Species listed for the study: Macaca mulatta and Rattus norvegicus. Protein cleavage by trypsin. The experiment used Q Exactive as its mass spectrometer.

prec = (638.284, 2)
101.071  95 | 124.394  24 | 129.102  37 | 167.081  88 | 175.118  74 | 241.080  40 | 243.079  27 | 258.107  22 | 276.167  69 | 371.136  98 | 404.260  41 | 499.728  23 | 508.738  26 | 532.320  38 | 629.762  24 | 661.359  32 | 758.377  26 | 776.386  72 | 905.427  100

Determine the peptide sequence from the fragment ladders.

The precursor, m/z 638.284 with charge state 2+, has neutral mass 1274.553 Da.

y series, C-terminal residue first, counted from water plus a proton (19.018):
y1 175.118: +156.100 = R
y2 276.167: +101.049 = T
y3 404.260: +128.093 = K
y4 532.320: +128.060 = Q
y5 661.359: +129.039 = E
y6 776.386: +115.027 = D
y7 905.427: +129.041 = E
Step from the last y ion to MH+: 370.13 = an unread stretch

Here is the b series, read from the N-terminus and starting from a proton (1.007):
b ion 243.079: +242.072 = an unread stretch
b ion 371.136: +128.057 = Q

From these steps alone: [242.072]QEDEQKTR.

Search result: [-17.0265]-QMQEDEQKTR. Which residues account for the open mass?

- [-17.0265]-QM: calculated 242.073, observed 242.072
Its calculated mass is 1274.556 Da, and the precursor gives 1274.553.

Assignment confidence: high, 99%
Fragment assignments:
- 175.118: y1
- 276.167: y2
- 404.260: y3
- 532.320: y4
- 661.359: y5
- 776.386: y6
- 905.427: y7
- 243.079: b2
- 371.136: b3
- 758.377: y6-H2O
- 508.738: y8-NH3²⁺
- 629.762: precursor-NH3²⁺
- 258.107: int QE
- 101.071: imm(Q)